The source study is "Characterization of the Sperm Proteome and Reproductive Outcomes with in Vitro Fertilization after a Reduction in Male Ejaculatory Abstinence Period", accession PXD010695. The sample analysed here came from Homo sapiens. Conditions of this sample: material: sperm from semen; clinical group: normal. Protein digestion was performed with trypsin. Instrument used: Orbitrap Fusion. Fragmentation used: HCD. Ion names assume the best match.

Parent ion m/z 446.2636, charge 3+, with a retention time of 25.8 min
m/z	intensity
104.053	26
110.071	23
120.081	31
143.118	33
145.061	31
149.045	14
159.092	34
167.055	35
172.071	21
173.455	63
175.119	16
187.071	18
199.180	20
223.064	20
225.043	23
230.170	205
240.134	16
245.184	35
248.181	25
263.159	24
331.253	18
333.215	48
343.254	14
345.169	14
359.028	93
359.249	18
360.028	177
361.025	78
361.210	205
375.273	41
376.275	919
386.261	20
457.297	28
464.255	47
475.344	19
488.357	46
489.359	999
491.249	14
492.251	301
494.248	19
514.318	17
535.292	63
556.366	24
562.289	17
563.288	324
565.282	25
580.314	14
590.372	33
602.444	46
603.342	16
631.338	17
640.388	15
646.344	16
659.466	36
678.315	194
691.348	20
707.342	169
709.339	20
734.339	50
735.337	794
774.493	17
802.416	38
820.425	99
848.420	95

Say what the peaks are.
376.28  y1
489.36  y2
245.18  y2²⁺
602.44  y3
659.47  y4
774.49  y5
361.21  b1
492.25  b2
563.29  b3
678.32  b4
735.34  b5
848.42  b6
359.25  y1-NH3
333.22  a1
464.26  a2
535.29  a3
707.34  a5
820.43  a6
187.07  internal AN(+0.98)
104.05  immonium M
230.17  whole tag

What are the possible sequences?
1. (+229.16)-MMAN(+0.98)GILK(+229.16) (confidence 0.99)

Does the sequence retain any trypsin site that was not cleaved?
Missed sites: 0.

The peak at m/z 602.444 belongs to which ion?
The peak at m/z 602.444 is y3: the last 3 residues (ILK), charge 1+.

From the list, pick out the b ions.
b1, b2, b3, b4, b5 and b6.

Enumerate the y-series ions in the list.
y1, y2, y3, y4 and y5.